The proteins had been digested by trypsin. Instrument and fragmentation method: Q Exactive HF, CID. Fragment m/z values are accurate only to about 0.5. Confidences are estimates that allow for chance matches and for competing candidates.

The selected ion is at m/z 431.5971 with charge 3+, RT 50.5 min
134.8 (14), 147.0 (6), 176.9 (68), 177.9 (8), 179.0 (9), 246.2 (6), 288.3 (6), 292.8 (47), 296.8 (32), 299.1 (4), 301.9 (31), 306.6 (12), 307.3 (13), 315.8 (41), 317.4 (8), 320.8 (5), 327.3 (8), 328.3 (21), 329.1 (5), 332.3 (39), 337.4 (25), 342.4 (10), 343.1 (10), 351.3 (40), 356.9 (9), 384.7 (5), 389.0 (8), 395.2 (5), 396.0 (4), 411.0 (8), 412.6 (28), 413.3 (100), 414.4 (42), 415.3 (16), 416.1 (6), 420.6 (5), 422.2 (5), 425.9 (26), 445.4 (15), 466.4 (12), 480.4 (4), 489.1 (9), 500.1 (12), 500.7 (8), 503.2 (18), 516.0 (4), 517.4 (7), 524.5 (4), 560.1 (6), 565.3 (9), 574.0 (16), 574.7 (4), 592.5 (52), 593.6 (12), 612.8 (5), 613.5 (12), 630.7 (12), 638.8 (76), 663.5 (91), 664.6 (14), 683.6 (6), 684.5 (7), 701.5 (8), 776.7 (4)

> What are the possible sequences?
QKFLLAFQAVK (firm, 99%)

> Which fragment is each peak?
246.2 -> y2; 296.8 -> y5++; 315.8 -> b5++; 317.4 -> y3; 332.3 -> y6++; 342.4 -> b6-H2O++; 351.3 -> b6++; 389.0 -> y7++; 425.9 -> p-H2O+++; 445.4 -> y4 or y8++; 489.1 -> b8++; 517.4 -> b4; 524.5 -> b9++; 574.0 -> b10++; 592.5 -> y5; 593.6 -> y5 M+1; 630.7 -> b5; 663.5 -> y6; 664.6 -> y6 M+1; 683.6 -> b6-H2O; 684.5 -> b6-NH3; 701.5 -> b6; 776.7 -> y7

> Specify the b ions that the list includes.
b4, b5, b6, b8, b9 and b10.